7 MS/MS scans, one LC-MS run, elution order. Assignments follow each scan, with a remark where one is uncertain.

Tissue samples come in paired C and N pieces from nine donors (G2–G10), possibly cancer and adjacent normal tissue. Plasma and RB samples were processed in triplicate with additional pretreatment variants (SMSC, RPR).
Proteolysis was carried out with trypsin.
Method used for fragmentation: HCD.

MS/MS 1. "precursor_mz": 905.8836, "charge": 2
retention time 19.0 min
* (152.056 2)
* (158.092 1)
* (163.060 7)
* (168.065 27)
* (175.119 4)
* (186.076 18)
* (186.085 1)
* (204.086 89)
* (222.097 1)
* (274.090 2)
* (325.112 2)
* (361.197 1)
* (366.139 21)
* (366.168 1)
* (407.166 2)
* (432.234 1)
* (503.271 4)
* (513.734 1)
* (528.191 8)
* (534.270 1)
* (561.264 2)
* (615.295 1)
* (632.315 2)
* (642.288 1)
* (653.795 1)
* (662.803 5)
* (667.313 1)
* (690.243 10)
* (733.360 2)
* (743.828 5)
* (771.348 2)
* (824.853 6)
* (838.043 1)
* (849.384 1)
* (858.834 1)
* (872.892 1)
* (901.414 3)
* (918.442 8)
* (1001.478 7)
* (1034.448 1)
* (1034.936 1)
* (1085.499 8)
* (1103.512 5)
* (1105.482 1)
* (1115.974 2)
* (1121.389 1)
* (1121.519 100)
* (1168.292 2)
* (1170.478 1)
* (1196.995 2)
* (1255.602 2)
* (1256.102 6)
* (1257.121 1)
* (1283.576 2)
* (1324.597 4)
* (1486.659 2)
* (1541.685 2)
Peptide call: N[Glycan:HexNAc2Hex3]ATEAAWR
P(correct): 90%
PTMs: an N-glycan of composition HexNAc2Hex3 on N1
Matched intensity: 78%
Bonds covered: 6 of 7
Observed mass: 1809.753 Da
Ion assignments:
* (152.056 2) (unassigned)
* (158.092 1) (a2)
* (163.060 7) (unassigned)
* (168.065 27) (HexNAc-2H2O)
* (175.119 4) (y1)
* (186.076 18) (HexNAc-H2O)
* (186.085 1) (b2)
* (204.086 89) (HexNAc)
* (222.097 1) (unassigned)
* (274.090 2) (unassigned)
* (325.112 2) (unassigned)
* (361.197 1) (y2)
* (366.139 21) (HexHexNAc)
* (366.168 1) (unassigned)
* (407.166 2) (unassigned)
* (432.234 1) (y3)
* (503.271 4) (y4)
* (513.734 1) (unassigned)
* (528.191 8) (Hex2HexNAc)
* (534.270 1) (unassigned)
* (561.264 2) (Y1^2)
* (615.295 1) (unassigned)
* (632.315 2) (y5)
* (642.288 1) (unassigned)
* (653.795 1) (unassigned)
* (662.803 5) (Y2^2)
* (667.313 1) (unassigned)
* (690.243 10) (unassigned)
* (733.360 2) (y6)
* (743.828 5) (Y3^2)
* (771.348 2) (unassigned)
* (824.853 6) (Y4^2)
* (838.043 1) (unassigned)
* (849.384 1) (unassigned)
* (858.834 1) (unassigned)
* (872.892 1) (unassigned)
* (901.414 3) (unassigned)
* (918.442 8) (Y0)
* (1001.478 7) (unassigned)
* (1034.448 1) (unassigned)
* (1034.936 1) (unassigned)
* (1085.499 8) (unassigned)
* (1103.512 5) (unassigned)
* (1105.482 1) (unassigned)
* (1115.974 2) (unassigned)
* (1121.389 1) (unassigned)
* (1121.519 100) (Y1)
* (1168.292 2) (unassigned)
* (1170.478 1) (unassigned)
* (1196.995 2) (unassigned)
* (1255.602 2) (unassigned)
* (1256.102 6) (unassigned)
* (1257.121 1) (unassigned)
* (1283.576 2) (unassigned)
* (1324.597 4) (Y2)
* (1486.659 2) (Y3)
* (1541.685 2) (unassigned)

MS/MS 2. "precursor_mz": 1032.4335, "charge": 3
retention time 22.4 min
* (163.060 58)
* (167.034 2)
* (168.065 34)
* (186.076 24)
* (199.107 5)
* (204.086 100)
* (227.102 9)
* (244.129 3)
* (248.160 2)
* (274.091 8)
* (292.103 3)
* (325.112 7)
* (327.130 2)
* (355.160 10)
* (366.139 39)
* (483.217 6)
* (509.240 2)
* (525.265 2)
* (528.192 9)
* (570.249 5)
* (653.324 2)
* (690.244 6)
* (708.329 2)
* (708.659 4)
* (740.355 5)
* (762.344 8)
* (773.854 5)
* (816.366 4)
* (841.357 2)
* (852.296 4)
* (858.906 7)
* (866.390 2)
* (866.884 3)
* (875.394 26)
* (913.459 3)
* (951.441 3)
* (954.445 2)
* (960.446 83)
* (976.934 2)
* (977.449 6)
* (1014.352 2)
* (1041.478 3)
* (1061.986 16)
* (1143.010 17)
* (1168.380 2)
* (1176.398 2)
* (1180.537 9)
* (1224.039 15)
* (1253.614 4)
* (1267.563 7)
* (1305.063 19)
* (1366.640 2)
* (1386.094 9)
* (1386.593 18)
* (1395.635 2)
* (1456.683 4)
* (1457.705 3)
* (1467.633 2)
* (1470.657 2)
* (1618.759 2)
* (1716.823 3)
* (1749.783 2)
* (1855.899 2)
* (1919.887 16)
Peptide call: GLPEQQSPELENM[Oxidation]TK plus an N-glycan near 1378 Da; its composition is open
P(correct): 90%
Observed mass: 3094.279 Da
Ion assignments:
* (163.060 58) (unassigned)
* (167.034 2) (unassigned)
* (168.065 34) (HexNAc-2H2O)
* (186.076 24) (HexNAc-H2O)
* (199.107 5) (internal-PE-CO)
* (204.086 100) (HexNAc)
* (227.102 9) (internal-PE)
* (244.129 3) (unassigned)
* (248.160 2) (y2)
* (274.091 8) (unassigned)
* (292.103 3) (unassigned)
* (325.112 7) (unassigned)
* (327.130 2) (unassigned)
* (355.160 10) (internal-PEQ)
* (366.139 39) (HexHexNAc)
* (483.217 6) (internal-PEQQ)
* (509.240 2) (y4)
* (525.265 2) (b5)
* (528.192 9) (Hex2HexNAc)
* (570.249 5) (internal-PEQQS)
* (653.324 2) (b6)
* (690.244 6) (unassigned)
* (708.329 2) (Y2^3)
* (708.659 4) (Y2^3 13C)
* (740.355 5) (b7)
* (762.344 8) (Y3^3)
* (773.854 5) (y13^2)
* (816.366 4) (Y4^3)
* (841.357 2) (unassigned)
* (852.296 4) (unassigned)
* (858.906 7) (Y0^2)
* (866.390 2) (unassigned)
* (866.884 3) (unassigned)
* (875.394 26) (unassigned)
* (913.459 3) (y8-CH4SO)
* (951.441 3) (unassigned)
* (954.445 2) (unassigned)
* (960.446 83) (unassigned)
* (976.934 2) (unassigned)
* (977.449 6) (unassigned)
* (1014.352 2) (unassigned)
* (1041.478 3) (unassigned)
* (1061.986 16) (Y2^2)
* (1143.010 17) (Y3^2)
* (1168.380 2) (unassigned)
* (1176.398 2) (unassigned)
* (1180.537 9) (unassigned)
* (1224.039 15) (Y4^2)
* (1253.614 4) (unassigned)
* (1267.563 7) (unassigned)
* (1305.063 19) (Y5^2)
* (1366.640 2) (unassigned)
* (1386.094 9) (unassigned)
* (1386.593 18) (unassigned)
* (1395.635 2) (unassigned)
* (1456.683 4) (unassigned)
* (1457.705 3) (unassigned)
* (1467.633 2) (unassigned)
* (1470.657 2) (unassigned)
* (1618.759 2) (unassigned)
* (1716.823 3) (unassigned)
* (1749.783 2) (unassigned)
* (1855.899 2) (unassigned)
* (1919.887 16) (Y1)

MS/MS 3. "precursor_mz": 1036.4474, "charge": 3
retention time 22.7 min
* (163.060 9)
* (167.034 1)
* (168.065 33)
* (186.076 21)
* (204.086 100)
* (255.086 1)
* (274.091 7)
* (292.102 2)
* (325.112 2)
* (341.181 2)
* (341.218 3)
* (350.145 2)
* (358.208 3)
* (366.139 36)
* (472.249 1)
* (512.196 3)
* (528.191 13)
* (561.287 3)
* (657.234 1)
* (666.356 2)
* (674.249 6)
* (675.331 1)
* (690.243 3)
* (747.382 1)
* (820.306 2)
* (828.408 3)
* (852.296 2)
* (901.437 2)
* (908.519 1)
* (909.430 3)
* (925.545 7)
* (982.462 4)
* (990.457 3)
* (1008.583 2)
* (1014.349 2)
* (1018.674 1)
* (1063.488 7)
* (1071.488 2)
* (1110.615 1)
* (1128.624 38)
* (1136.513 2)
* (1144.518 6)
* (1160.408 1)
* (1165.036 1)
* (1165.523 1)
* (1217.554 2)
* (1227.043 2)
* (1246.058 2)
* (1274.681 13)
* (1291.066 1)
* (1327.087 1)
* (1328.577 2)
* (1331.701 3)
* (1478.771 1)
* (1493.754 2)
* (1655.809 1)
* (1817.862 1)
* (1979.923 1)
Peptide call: unidentified
Observed mass: 3106.320 Da

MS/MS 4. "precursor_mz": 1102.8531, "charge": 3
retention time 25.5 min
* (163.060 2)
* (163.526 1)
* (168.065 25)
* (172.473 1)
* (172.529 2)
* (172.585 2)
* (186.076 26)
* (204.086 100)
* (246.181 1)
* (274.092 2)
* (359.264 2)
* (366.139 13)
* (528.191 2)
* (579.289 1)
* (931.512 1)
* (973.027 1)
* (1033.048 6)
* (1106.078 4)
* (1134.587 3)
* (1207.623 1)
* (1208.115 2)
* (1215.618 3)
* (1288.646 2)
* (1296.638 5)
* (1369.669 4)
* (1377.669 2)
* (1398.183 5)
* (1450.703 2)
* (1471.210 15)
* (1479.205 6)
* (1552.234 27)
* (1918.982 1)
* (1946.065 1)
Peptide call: not identified
Observed mass: 3305.537 Da

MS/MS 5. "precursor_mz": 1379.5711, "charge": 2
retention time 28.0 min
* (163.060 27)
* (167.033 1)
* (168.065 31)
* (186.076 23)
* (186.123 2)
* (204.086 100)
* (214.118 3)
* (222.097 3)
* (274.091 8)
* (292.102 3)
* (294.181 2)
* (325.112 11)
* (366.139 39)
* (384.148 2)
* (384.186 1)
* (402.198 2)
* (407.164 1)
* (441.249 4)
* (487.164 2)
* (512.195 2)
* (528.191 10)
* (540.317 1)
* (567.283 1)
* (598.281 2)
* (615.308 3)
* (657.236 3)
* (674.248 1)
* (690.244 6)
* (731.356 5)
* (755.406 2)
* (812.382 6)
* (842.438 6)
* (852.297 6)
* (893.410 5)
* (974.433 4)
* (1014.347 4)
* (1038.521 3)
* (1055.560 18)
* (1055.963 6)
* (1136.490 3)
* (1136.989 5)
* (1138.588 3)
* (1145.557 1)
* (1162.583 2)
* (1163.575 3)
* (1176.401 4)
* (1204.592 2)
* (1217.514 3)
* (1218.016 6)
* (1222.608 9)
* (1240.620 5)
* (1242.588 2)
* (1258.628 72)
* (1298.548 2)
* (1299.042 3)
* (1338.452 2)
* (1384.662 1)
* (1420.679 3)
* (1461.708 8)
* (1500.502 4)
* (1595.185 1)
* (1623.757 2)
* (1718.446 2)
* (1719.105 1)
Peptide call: NVSTNVFFK, glycosylated (about 1703 Da of glycan, composition uncertain)
P(correct): 90%
Observed mass: 2757.128 Da
Ion assignments:
* (163.060 27) (unassigned)
* (167.033 1) (unassigned)
* (168.065 31) (HexNAc-2H2O)
* (186.076 23) (HexNAc-H2O)
* (186.123 2) (a2)
* (204.086 100) (HexNAc)
* (214.118 3) (b2)
* (222.097 3) (unassigned)
* (274.091 8) (unassigned)
* (292.102 3) (unassigned)
* (294.181 2) (y2)
* (325.112 11) (unassigned)
* (366.139 39) (HexHexNAc)
* (384.148 2) (unassigned)
* (384.186 1) (b4-H2O)
* (402.198 2) (b4)
* (407.164 1) (unassigned)
* (441.249 4) (y3)
* (487.164 2) (unassigned)
* (512.195 2) (unassigned)
* (528.191 10) (Hex2HexNAc)
* (540.317 1) (y4)
* (567.283 1) (unassigned)
* (598.281 2) (b6-NH3)
* (615.308 3) (b6)
* (657.236 3) (unassigned)
* (674.248 1) (unassigned)
* (690.244 6) (unassigned)
* (731.356 5) (Y2^2)
* (755.406 2) (y6)
* (812.382 6) (Y3^2)
* (842.438 6) (y7)
* (852.297 6) (unassigned)
* (893.410 5) (Y4^2)
* (974.433 4) (Y5^2)
* (1014.347 4) (unassigned)
* (1038.521 3) (unassigned)
* (1055.560 18) (Y0)
* (1055.963 6) (unassigned)
* (1136.490 3) (unassigned)
* (1136.989 5) (unassigned)
* (1138.588 3) (unassigned)
* (1145.557 1) (unassigned)
* (1162.583 2) (unassigned)
* (1163.575 3) (unassigned)
* (1176.401 4) (unassigned)
* (1204.592 2) (unassigned)
* (1217.514 3) (unassigned)
* (1218.016 6) (unassigned)
* (1222.608 9) (unassigned)
* (1240.620 5) (unassigned)
* (1242.588 2) (unassigned)
* (1258.628 72) (Y1)
* (1298.548 2) (unassigned)
* (1299.042 3) (unassigned)
* (1338.452 2) (unassigned)
* (1384.662 1) (unassigned)
* (1420.679 3) (unassigned)
* (1461.708 8) (Y2)
* (1500.502 4) (unassigned)
* (1595.185 1) (unassigned)
* (1623.757 2) (Y3)
* (1718.446 2) (unassigned)
* (1719.105 1) (unassigned)

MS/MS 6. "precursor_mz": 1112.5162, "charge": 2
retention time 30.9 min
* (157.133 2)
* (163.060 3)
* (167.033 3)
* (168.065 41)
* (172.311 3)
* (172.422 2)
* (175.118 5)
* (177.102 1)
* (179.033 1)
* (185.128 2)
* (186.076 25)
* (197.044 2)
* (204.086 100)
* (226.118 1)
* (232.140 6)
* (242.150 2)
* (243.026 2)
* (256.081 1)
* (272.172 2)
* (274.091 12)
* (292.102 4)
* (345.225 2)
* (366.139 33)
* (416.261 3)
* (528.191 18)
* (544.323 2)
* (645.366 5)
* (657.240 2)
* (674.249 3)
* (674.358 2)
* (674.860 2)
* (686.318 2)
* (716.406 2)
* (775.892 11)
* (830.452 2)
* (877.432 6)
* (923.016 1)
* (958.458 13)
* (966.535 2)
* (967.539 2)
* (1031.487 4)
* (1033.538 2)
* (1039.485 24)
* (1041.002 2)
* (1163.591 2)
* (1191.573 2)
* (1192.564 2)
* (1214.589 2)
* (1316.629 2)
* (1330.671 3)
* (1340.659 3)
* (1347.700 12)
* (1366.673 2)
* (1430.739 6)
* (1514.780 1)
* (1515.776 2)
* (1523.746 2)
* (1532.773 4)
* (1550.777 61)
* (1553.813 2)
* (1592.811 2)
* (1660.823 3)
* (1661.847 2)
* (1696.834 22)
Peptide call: ALGFENATQALGR carrying about 876 Da of N-glycan of unsettled composition
P(correct): 90%
Observed mass: 2223.018 Da
Ion assignments:
* (157.133 2) (a2)
* (163.060 3) (unassigned)
* (167.033 3) (unassigned)
* (168.065 41) (HexNAc-2H2O)
* (172.311 3) (unassigned)
* (172.422 2) (unassigned)
* (175.118 5) (y1)
* (177.102 1) (unassigned)
* (179.033 1) (unassigned)
* (185.128 2) (b2)
* (186.076 25) (HexNAc-H2O)
* (197.044 2) (unassigned)
* (204.086 100) (HexNAc)
* (226.118 1) (unassigned)
* (232.140 6) (y2)
* (242.150 2) (b3)
* (243.026 2) (unassigned)
* (256.081 1) (unassigned)
* (272.172 2) (unassigned)
* (274.091 12) (unassigned)
* (292.102 4) (unassigned)
* (345.225 2) (y3)
* (366.139 33) (HexHexNAc)
* (416.261 3) (y4)
* (528.191 18) (Hex2HexNAc)
* (544.323 2) (y5)
* (645.366 5) (y6)
* (657.240 2) (unassigned)
* (674.249 3) (unassigned)
* (674.358 2) (Y0^2)
* (674.860 2) (Y0^2 13C)
* (686.318 2) (b7-NH3)
* (716.406 2) (y7)
* (775.892 11) (Y1^2)
* (830.452 2) (y8)
* (877.432 6) (Y2^2)
* (923.016 1) (unassigned)
* (958.458 13) (Y3^2)
* (966.535 2) (unassigned)
* (967.539 2) (unassigned)
* (1031.487 4) (unassigned)
* (1033.538 2) (unassigned)
* (1039.485 24) (Y4^2)
* (1041.002 2) (unassigned)
* (1163.591 2) (y11)
* (1191.573 2) (unassigned)
* (1192.564 2) (unassigned)
* (1214.589 2) (unassigned)
* (1316.629 2) (unassigned)
* (1330.671 3) (unassigned)
* (1340.659 3) (unassigned)
* (1347.700 12) (Y0)
* (1366.673 2) (unassigned)
* (1430.739 6) (unassigned)
* (1514.780 1) (unassigned)
* (1515.776 2) (unassigned)
* (1523.746 2) (unassigned)
* (1532.773 4) (unassigned)
* (1550.777 61) (Y1)
* (1553.813 2) (unassigned)
* (1592.811 2) (unassigned)
* (1660.823 3) (unassigned)
* (1661.847 2) (unassigned)
* (1696.834 22) (Y1+Fuc)

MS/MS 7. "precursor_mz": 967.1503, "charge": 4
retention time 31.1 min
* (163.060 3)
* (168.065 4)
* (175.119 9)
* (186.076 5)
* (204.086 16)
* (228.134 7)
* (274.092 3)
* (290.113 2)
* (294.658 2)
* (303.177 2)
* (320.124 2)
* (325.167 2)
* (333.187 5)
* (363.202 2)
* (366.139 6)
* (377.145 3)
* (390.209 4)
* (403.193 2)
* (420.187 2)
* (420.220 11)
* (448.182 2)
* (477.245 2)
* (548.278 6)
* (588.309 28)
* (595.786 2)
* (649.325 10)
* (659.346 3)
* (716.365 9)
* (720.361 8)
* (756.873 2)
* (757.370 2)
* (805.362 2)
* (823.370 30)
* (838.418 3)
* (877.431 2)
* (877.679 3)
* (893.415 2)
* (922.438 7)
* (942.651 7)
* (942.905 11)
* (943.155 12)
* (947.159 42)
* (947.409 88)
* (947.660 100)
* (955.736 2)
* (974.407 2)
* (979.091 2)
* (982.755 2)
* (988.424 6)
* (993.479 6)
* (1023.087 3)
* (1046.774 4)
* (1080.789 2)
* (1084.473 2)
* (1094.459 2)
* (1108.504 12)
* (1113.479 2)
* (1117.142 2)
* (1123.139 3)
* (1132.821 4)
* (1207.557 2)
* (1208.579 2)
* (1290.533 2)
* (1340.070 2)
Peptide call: not identified
Observed mass: 3864.572 Da